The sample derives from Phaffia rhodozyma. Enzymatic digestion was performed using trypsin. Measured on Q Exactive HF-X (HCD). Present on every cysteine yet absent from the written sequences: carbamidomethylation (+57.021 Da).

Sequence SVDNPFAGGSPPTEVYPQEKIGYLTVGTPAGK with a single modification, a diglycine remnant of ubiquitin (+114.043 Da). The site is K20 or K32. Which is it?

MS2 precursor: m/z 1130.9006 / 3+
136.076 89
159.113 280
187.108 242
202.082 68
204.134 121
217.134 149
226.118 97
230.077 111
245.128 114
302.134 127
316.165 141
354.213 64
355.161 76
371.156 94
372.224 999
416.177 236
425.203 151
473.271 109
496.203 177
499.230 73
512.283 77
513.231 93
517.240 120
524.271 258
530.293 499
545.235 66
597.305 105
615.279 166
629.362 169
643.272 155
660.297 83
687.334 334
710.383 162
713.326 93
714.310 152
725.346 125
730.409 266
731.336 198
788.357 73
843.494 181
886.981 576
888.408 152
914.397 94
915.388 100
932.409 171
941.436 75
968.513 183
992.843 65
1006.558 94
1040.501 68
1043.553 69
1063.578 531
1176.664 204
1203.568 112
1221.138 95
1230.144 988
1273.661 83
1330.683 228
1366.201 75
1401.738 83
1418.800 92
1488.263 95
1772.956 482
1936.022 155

Modification site K20, peptide SVDNPFAGGSPPTEVYPQEK[GG]IGYLTVGTPAGK. The modification must be on K20, not on K32, to fit y4 at 372.224, y6 at 530.293 and y11 at 1063.578.

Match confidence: 99%
Peak identities: imm Y 136.076, a2 159.113, b2 187.108, internal-GGS 202.082, y2 204.134, internal-PF-CO 217.134, internal-PQ 226.118, internal-DN 230.077, internal-PF 245.128, b3 302.134, internal-PFA 316.165, y4-H2O 354.213, internal-PQE 355.161, y4 372.224, b4 416.177, internal-PPTE 425.203, y5 473.271, b5-NH3 496.203, y6-H2O 512.283, b5 513.231, internal-PFAGGS 517.240, internal-PPTEV 524.271, y6 530.293, y7 629.362, b6-NH3 643.272, b6 660.297, internal-PPTEVY 687.334, internal-PQEK[GG]I 710.383, b7-H2O 713.326, b7-NH3 714.310, y8 730.409, b7 731.336, b8 788.357, y9 843.494, y16^2+ 886.981, b10-H2O 914.397, b10-NH3 915.388, b10 932.409, y17^2+ 968.513, y10 1006.558, y11 1063.578, y12 1176.664, y22-H2O^2+ 1221.138, y22^2+ 1230.144, y23^2+ 1273.661, y25^2+ 1330.683, y26^2+ 1366.201, y13 1418.800, y28^2+ 1488.263, y16 1772.956, y17 1936.022